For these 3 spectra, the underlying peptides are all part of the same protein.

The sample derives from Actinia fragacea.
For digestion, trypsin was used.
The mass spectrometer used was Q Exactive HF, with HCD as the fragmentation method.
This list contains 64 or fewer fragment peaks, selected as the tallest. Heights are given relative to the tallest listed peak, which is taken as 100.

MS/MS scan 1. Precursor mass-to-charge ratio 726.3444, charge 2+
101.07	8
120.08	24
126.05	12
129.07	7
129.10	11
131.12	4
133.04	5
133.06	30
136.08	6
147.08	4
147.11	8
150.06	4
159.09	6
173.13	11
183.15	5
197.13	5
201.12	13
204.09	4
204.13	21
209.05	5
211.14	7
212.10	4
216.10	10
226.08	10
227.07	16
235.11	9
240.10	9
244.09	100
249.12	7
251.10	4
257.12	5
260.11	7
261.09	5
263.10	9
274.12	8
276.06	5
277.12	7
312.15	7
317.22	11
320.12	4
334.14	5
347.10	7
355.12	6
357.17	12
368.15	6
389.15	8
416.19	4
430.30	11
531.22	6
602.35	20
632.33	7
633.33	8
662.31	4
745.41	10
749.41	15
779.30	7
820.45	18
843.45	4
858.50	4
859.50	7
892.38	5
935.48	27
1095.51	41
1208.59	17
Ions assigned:
b2	244.09
y10	1095.51
y9	935.48
imm. F	120.08
y2	204.13
y6	602.35
y8	820.45
y11	1208.59
b2-NH3	227.07
y7	749.41
b3	357.17
y4	430.30
y1-H2O	129.10
y3	317.22
a2	216.10
b2-H2O	226.08
imm. Q	101.07
y1	147.11
internal IC[+57.0215]D	389.15
internal IC[+57.0215]	274.12
internal C[+57.0215]DA	347.10
internal C[+57.0215]D	276.06
imm. C(cam)	133.04
internal DAF	334.14
internal FGD	320.12
Match: DQIC[+57.0215]DAFGDLLGK (very high, 99%)

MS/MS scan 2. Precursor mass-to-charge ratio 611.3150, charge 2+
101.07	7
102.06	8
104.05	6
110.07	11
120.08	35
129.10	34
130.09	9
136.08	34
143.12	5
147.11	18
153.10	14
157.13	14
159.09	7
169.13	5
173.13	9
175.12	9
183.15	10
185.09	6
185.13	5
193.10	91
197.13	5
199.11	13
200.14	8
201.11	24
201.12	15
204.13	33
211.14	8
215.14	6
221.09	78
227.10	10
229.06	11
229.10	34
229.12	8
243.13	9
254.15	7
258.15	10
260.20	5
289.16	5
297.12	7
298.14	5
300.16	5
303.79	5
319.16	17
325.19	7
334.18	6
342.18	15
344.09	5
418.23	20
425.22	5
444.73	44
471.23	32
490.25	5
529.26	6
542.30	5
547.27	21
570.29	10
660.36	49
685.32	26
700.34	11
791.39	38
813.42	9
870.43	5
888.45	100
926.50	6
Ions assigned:
y8	888.45
a2	193.10
b2	221.09
y6	660.36
y8^2	444.73
y7	791.39
internal PM	229.10
y1-H2O	129.10
imm. Y	136.08
y2	204.13
internal PMLE	471.23
internal PMLEVD	685.32
internal PM-CO	201.11
y5	547.27
y4	418.23
y1	147.11
y3	319.16
internal LPM	342.18
internal EV-CO	201.12
internal PMLEV	570.29
internal LP-CO	183.15
internal LE	243.13
y1-NH3	130.09
internal LP	211.14
imm. E	102.06
internal EV	229.12
imm. M	104.05
internal LE-CO	215.14
y5-H2O	529.26
b3	334.18
y8-H2O	870.43
Match: GYLPMLEVDGK (very high, 99%)

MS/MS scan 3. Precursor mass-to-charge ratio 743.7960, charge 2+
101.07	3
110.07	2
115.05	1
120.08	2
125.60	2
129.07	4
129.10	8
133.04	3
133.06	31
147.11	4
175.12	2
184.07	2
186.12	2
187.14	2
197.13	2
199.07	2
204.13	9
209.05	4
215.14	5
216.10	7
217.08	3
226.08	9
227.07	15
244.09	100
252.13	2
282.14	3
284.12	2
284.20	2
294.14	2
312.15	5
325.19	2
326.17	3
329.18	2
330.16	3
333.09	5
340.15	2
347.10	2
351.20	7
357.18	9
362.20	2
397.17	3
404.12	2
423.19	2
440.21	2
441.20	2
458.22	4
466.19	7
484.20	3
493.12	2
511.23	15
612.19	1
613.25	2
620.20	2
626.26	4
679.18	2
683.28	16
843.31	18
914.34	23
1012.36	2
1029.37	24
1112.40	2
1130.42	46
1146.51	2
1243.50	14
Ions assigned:
b2	244.09
y10	1130.42
y9	1029.37
y8	914.34
y7	843.31
y6	683.28
b2-NH3	227.07
y4	511.23
y11	1243.50
y2	204.13
b2-H2O	226.08
b3	357.18
y1-H2O	129.10
a2	216.10
y3	351.20
internal IT	215.14
internal ITD-H2O	312.15
internal C[+57.0215]GD	333.09
y5	626.26
y1	147.11
b4	458.22
internal ITD	330.16
imm. Q	101.07
internal TD	217.08
imm. C(cam)	133.04
y10-H2O	1112.40
internal IT-CO	187.14
imm. F	120.08
internal TD-H2O	199.07
internal DAC[+57.0215]G	404.12
b4-NH3	441.20
internal DAC[+57.0215]	347.10
y11-H2O^2	613.25
internal IT-H2O	197.13
internal C[+57.0215]GDC[+57.0215]	493.12
a3	329.18
b3-NH3	340.15
y2-H2O	186.12
b4-H2O	440.21
Match: DQITDAC[+57.0215]GDC[+57.0215]FGK (very high, 99%)

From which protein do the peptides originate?
Uncharacterized protein LOC116290139 (LOC116290139, A0A6P8H980, Actinia tenebrosa).

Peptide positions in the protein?
GYLPMLEVDGK (51-61), DQICDAFGDLLGK (91-103), DQITDACGDCFGK (317-329).

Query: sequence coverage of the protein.
37 of 430 residues, which is 9%.